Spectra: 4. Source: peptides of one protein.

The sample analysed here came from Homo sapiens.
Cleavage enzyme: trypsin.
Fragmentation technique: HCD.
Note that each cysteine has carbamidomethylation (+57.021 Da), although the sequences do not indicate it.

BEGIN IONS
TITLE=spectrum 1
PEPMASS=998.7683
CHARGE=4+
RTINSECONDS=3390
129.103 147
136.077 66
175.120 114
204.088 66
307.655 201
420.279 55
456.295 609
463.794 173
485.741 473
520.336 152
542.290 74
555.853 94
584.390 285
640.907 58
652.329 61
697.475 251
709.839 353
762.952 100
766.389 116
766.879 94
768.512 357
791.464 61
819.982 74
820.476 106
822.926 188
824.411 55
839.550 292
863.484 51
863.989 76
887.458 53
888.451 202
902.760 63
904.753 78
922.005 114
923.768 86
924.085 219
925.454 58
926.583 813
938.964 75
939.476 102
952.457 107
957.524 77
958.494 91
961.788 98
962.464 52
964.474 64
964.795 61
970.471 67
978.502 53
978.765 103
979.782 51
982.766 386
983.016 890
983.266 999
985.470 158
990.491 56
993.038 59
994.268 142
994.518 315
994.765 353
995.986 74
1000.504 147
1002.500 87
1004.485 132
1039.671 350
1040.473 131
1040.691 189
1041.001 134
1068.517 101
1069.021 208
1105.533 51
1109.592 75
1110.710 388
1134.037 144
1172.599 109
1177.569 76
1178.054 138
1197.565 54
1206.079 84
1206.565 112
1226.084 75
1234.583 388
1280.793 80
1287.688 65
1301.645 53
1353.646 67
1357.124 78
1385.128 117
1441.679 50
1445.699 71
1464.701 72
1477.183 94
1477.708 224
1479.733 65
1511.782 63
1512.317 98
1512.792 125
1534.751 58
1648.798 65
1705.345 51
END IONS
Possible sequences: {"ERGRDGAIDLGYDLLMTMAGMSGGPM[Oxidation]GLAISAALKPALR": "99%"}
Fragment assignments: 136.077: Imm-Y, 175.120: y1, 307.655: b5^2, 420.279: y8^2, 456.295: y4, 463.794: y9^2, 485.741: b9^2, 520.336: y10^2, 542.290: b10^2, 555.853: y11^2, 584.390: y5, 640.907: y13^2, 652.329: b12^2, 697.475: y6, 709.839: b13^2, 762.952: y15^2, 766.389: b14^2, 768.512: y7, 791.464: y16^2, 819.982: y17^2, 822.926: b15^2, 839.550: y8, 863.484: y18^2, 863.989: y18^2 iso1, 888.451: b16^2, 904.753: b26^3, 923.768: b27^3, 926.583: y9, 938.964: b17^2, 952.457: b9-H2O, 957.524: y20^2, 970.471: b9, 982.766: precursor-CH4SO^4, 983.016: precursor-CH4SO^4 iso1, 983.266: precursor-CH4SO^4 iso2, 993.038: y21^2, 994.268: precursor-H2O^4, 994.518: precursor-NH3^4, 994.765: precursor-NH3^4 iso1, 995.986: b18-NH3^2, 1004.485: b18^2, 1039.671: y10, 1068.517: b20^2, 1069.021: b20^2 iso1, 1110.710: y11, 1134.037: b21^2, 1177.569: b22^2, 1197.565: b23-NH3^2, 1206.079: b23^2, 1234.583: b24^2, 1280.793: y13, 1287.688: y26^2, 1385.128: b27^2, 1441.679: b28^2, 1477.183: b29^2, 1511.782: y30^2

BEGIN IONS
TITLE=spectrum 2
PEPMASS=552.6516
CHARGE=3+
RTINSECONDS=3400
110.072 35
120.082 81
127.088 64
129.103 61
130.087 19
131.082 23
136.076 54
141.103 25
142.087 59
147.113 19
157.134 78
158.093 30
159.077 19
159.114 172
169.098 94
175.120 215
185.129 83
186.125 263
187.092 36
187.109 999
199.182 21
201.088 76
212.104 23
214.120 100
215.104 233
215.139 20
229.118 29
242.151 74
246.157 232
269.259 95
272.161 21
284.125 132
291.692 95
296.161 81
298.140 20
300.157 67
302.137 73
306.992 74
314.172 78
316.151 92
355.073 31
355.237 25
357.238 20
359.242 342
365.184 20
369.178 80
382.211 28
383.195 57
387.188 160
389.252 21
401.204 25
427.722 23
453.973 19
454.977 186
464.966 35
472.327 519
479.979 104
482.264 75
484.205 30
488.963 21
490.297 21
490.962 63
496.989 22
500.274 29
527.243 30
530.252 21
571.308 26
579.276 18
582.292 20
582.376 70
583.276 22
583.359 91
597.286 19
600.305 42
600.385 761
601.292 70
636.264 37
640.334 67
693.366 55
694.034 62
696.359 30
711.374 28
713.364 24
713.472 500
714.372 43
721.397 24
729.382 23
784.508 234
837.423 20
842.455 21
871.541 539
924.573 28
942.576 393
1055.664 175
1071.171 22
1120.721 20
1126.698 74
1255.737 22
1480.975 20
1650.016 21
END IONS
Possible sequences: {"N[Deamidated]VSVEALASALQLLAR": "99%"}
Fragment assignments: 131.082: int(AS-CO), 157.134: int(AL-CO), 158.093: y1-NH3, 159.077: int(AS), 175.120: y1, 185.129: int(AL), 187.109: a2, 201.088: int(EA), 215.104: b2, 229.118: int(VE), 242.151: int(LQ), 246.157: y2, 272.161: int(LAS), 284.125: b3-H2O, 296.161: int(EAL-H2O), 298.140: int(SVE-H2O), 300.157: int(VEA), 302.137: b3, 314.172: int(EAL), 316.151: int(SVE), 355.237: int(LQL), 357.238: y6^2, 359.242: y3, 383.195: b4-H2O, 387.188: int(SVEA), 401.204: b4, 472.327: y4, 530.252: b5, 583.276: b6-H2O, 583.359: y5-NH3, 600.385: y5, 601.292: b6, 696.359: b7-H2O, 713.472: y6, 714.372: b7, 784.508: y7, 871.541: y8, 924.573: y9-H2O, 942.576: y9, 1055.664: y10, 1126.698: y11, 1255.737: y12

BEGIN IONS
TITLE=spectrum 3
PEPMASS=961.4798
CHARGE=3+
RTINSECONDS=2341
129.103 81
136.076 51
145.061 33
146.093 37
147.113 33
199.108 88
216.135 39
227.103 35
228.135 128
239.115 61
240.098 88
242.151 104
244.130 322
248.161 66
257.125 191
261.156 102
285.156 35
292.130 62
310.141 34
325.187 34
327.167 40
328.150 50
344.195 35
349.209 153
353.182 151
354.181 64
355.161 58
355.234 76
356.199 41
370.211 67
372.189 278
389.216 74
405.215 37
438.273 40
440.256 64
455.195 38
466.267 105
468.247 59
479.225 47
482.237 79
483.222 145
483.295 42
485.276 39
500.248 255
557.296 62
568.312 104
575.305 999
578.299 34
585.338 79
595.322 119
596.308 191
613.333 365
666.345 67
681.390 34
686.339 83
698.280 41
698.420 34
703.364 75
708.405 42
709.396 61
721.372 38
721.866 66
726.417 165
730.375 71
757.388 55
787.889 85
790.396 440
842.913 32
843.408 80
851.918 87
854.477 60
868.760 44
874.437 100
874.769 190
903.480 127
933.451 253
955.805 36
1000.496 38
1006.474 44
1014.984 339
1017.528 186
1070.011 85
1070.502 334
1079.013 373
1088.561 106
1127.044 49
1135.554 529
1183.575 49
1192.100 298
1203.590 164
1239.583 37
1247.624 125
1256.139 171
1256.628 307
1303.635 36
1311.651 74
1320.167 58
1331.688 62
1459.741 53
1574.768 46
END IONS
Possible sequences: {"SGVQQLIQYYQDQKDANISQPETTK": "99%"}
Fragment assignments: 129.103: y1-H2O, 136.076: Imm-Y, 145.061: b2, 147.113: y1, 199.108: int(PE-CO), 216.135: a3, 227.103: int(PE), 228.135: int(VQ), 242.151: int(QL), 244.130: b3, 248.161: y2, 257.125: int(QQ), 285.156: int(GVQ), 292.130: int(QY), 310.141: int(PET-H2O), 328.150: int(PET), 344.195: a4, 349.209: y3, 354.181: b4-H2O, 355.161: b4-NH3, 355.234: int(QLI), 370.211: int(QQL), 372.189: b4, 405.215: int(IQY), 455.195: int(QYY), 482.237: b5-H2O, 483.222: b5-NH3, 483.295: int(QQLI), 500.248: b5, 557.296: y5-H2O, 575.305: y5, 585.338: a6, 595.322: b6-H2O, 596.308: b6-NH3, 613.333: b6, 666.345: y12^2, 686.339: y6-NH3, 698.420: a7, 703.364: y6, 708.405: b7-H2O, 709.396: b7-NH3, 721.372: y13-H2O^2, 721.866: y13-NH3^2, 726.417: b7, 730.375: y13^2, 787.889: y14^2, 790.396: y7, 842.913: y15-H2O^2, 843.408: y15-NH3^2, 851.918: y15^2, 854.477: b8, 903.480: y8, 933.451: b16^2, 955.805: precursor-NH3^3, 1006.474: y17-NH3^2, 1014.984: y17^2, 1070.011: y18-H2O^2, 1070.502: y18-NH3^2, 1079.013: y18^2, 1088.561: y10, 1127.044: y19-NH3^2, 1135.554: y19^2, 1183.575: y20-NH3^2, 1192.100: y20^2, 1203.590: y11, 1311.651: y22-NH3^2, 1320.167: y22^2, 1331.688: y12, 1459.741: y13, 1574.768: y14

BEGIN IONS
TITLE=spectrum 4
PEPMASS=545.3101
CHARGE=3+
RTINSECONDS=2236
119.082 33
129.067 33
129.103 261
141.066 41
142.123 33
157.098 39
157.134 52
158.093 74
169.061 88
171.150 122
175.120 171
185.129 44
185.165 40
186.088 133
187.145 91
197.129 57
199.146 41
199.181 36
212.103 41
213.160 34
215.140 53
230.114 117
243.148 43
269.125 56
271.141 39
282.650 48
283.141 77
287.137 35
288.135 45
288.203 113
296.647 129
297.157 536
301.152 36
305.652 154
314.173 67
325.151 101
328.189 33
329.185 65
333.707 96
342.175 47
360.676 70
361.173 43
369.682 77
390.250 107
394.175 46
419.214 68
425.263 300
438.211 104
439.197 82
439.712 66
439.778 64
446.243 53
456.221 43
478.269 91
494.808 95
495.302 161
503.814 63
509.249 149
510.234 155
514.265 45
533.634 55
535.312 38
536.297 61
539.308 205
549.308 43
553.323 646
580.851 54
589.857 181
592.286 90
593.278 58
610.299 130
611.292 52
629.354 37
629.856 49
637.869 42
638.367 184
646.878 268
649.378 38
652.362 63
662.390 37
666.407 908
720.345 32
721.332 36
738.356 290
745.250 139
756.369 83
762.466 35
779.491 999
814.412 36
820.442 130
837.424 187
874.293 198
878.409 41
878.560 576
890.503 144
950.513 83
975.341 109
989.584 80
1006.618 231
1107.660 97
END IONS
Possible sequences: {"QGGVNATQVLIQHLR": "99%"}
Fragment assignments: 129.103: int(GV-CO), 157.098: int(GV), 158.093: a2, 169.061: b2-NH3, 175.120: y1, 185.165: int(VL-CO), 186.088: b2, 212.103: int(TQ-H2O), 213.160: int(VL), 230.114: int(TQ), 269.125: int(NAT-H2O), 271.141: int(GVN), 283.141: int(ATQ-H2O), 287.137: int(NAT), 288.203: y2, 301.152: int(ATQ), 325.151: b4-NH3, 329.185: int(TQV), 333.707: y5^2, 342.175: b4, 390.250: y6^2, 425.263: y3, 438.211: b5-H2O, 439.197: b5-NH3, 456.221: b5, 495.302: y8-NH3^2, 503.814: y8^2, 509.249: b6-H2O, 510.234: b6-NH3, 535.312: y4-H2O, 536.297: y4-NH3, 539.308: precursor-H2O^3, 553.323: y4, 580.851: y10-H2O^2, 589.857: y10^2, 610.299: b7-H2O, 637.869: y11-H2O^2, 638.367: y11-NH3^2, 646.878: y11^2, 649.378: y5-NH3, 666.407: y5, 738.356: b8-H2O, 756.369: b8, 762.466: y6-NH3, 779.491: y6, 837.424: b9-H2O, 878.560: y7, 950.513: b10-H2O, 989.584: y8-NH3, 1006.618: y8, 1107.660: y9

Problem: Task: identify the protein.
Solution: Apolipoprotein F (APOF, Q13790).

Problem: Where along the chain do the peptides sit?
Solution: QGGVNATQVLIQHLR (114-128), NVSVEALASALQLLAR (139-154), ERGRDGAIDLGYDLLMTMAGMSGGPMGLAISAALKPALR (212-250), SGVQQLIQYYQDQKDANISQPETTK (251-275).

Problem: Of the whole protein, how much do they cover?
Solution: They account for 95 of the protein's 326 residues (29%).